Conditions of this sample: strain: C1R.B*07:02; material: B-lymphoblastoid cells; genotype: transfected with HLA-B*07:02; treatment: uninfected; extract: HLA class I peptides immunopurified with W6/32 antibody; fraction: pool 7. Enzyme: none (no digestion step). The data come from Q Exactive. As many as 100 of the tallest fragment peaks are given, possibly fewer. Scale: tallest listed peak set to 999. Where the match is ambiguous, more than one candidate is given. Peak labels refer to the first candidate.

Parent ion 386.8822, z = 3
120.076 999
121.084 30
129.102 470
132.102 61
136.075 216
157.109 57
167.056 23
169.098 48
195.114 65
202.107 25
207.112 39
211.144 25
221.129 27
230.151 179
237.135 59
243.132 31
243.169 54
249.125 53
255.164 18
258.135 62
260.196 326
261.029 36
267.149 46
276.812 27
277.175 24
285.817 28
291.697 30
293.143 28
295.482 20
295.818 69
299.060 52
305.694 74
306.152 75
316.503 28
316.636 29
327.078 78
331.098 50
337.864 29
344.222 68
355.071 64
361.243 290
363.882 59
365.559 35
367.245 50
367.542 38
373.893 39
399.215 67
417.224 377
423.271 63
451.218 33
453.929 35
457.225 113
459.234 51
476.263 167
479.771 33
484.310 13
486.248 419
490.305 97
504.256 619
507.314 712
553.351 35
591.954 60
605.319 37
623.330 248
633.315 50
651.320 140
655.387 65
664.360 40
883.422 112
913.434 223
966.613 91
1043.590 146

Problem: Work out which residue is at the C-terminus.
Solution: L/I (leucine or isoleucine).

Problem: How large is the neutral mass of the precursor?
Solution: 1157.625 Da; that is (m/z − 1.00728) times 3.

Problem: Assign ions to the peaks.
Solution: y1 +L at 132.102; y2 +K at 260.196; y3 +T at 361.243; y5 +FF at 655.387; b3 +RPY at 417.224; b4 +S at 504.256; b5 +F at 651.320; y2-NH3 at 243.169; y4-H2O at 490.305; b2-NH3 at 237.135; b3-H2O at 399.215; b4-H2O at 486.248; b5-H2O at 633.315; a4 at 476.263; a5 at 623.330; Y immonium at 136.075

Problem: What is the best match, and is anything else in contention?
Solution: RPYSFFTKL
Confidence: 0.99
Alternatives: none found

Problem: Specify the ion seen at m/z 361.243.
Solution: m/z 361.243 = y3; the last 3 residues (TKL), charge 1+.

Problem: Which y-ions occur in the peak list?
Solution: y1, y2, y3 and y5.

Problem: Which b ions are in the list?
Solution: b3, b4 and b5.